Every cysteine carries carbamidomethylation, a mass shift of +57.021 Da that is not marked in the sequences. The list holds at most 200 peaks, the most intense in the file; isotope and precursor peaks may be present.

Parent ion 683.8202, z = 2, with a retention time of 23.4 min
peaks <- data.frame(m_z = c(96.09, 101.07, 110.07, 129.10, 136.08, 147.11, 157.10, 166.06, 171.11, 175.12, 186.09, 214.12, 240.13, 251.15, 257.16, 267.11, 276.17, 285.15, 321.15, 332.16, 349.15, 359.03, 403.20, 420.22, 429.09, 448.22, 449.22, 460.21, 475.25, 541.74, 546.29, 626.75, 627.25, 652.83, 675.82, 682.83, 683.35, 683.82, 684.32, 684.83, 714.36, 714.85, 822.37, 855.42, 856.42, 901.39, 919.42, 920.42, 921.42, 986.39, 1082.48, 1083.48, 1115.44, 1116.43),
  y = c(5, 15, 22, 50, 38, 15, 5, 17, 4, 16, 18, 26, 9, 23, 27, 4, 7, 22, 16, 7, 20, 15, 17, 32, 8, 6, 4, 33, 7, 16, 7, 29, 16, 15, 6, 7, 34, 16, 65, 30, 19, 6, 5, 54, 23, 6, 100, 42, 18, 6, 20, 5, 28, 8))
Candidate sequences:
* VGGAYPEM(+15.99)AAQEK	0.99
PTMs: oxidation on M8; Theoretical neutral mass: 1365.6235 Da; Precursor error: +1.7 ppm; Share of listed intensity explained: 58%; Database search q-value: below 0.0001; Measured neutral mass: 1365.626 Da; Order not shown by the fragments: V1-G2, E7-M8, A10-E12
Labelled peaks: y8 919.42 | y8-CH4SO 855.42 | a2 129.10 | y8 iso1 920.42 | immonium Y 136.08 | y8++ 460.21 | a5 420.22 | a4 257.16 | b3 214.12 | y8-CH4SO iso1 856.42 | b4 285.15 | int(GGAY) 349.15 | y9 1082.48 | y8 iso2 921.42 | int(GGA) 186.09 | y9++ 541.74 | y1 147.11 | immonium Q 101.07 | y4 475.25 | y5 546.29 | int(AYP) 332.16 | y8-H2O 901.39 | b5 448.22 | y9 iso1 1083.48 | y7 822.37 | b2 157.10

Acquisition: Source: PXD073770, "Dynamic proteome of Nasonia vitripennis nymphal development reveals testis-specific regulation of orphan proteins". The sample was sourced from Nasonia vitripennis. Digestion: trypsin. The experiment used Q Exactive HF as its mass spectrometer.